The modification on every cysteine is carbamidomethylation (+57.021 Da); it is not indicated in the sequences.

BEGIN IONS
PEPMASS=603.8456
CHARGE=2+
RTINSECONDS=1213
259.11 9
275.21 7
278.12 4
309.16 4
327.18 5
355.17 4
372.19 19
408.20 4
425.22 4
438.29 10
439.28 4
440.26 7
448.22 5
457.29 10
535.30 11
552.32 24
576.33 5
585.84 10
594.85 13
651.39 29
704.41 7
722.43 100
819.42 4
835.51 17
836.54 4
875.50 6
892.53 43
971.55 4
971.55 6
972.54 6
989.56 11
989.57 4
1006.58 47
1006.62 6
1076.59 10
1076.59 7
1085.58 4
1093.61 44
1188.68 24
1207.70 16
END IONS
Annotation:
275.21,y2+
552.32,y4+
651.39,y5+
722.43,y6+
835.51,y7+
892.53,y8+
1006.58,y9+
1093.61,y10+
372.19,b4+
535.30,y4-NH3+
875.50,y8-NH3+
989.56,y9-NH3+
1076.59,y10-NH3+
355.17,b4-NH3+
594.85,precursor-H2O++
259.11,int. SNG
278.12,int. NY
448.22,int. AVNY
Best candidate: LSNGIAVNYKK (confidence 99%)
Mods: none
Formula: C54H91N15O16
Theoretical neutral mass: 1205.6768 Da
Bonds covered: 8 of 10
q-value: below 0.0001
Protein match: Stromal processing peptidase, chloroplastic (SPP, Q9FIH8)
Protein positions: 767-777
Order taken from the database: N8-Y9

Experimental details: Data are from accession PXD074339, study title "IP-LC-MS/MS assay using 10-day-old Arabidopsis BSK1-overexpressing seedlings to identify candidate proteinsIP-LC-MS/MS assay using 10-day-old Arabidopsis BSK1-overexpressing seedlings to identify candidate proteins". The sample comes from Arabidopsis thaliana. Experimental condition: material: seedlings; time: 10 days; extract: anti-GFP immunoprecipitation. Digested with trypsin. Instrument and fragmentation method: timsTOF Pro, CID.